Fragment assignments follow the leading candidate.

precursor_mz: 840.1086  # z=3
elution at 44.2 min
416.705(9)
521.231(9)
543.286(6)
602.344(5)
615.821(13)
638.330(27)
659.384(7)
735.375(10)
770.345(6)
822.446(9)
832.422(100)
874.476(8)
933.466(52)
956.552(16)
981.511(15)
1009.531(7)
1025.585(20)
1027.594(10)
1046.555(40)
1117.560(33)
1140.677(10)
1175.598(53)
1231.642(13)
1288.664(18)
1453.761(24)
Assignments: y8(2+) (416.705), y5 (521.231), b11(2+) (615.821), y7 (735.375), y8 (832.422), b8 (874.476), y9 (933.466), y10 (1046.555), b10 (1117.560), y11 (1175.598), y12 (1288.664)
Candidate: GKEM[+15.9949]LSLVENLLEITPTISSGDR
Conf.: 90%
Other candidates: n/a
Modifications: oxidation on M4; Chemical formula: C107H184N28O39S; Calculated mass: 2517.2996 Da; Mass error: +1.7 ppm; Intensity explained: 67%; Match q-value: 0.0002; Precursor neutral mass: 2517.304 Da; Order taken from the database: G1-V8, E9-N10, T17-I18, S19-R23

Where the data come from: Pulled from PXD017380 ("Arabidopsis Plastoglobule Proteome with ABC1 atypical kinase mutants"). The sample was sourced from Arabidopsis thaliana. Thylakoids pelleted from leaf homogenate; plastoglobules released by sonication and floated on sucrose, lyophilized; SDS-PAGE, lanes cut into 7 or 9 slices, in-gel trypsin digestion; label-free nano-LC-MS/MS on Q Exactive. Sample details: strain: Col-0; time: 2.5 weeks growth; medium: soil, 16 hour photoperiod. The digest was prepared with trypsin. The experiment used Q Exactive as its mass spectrometer.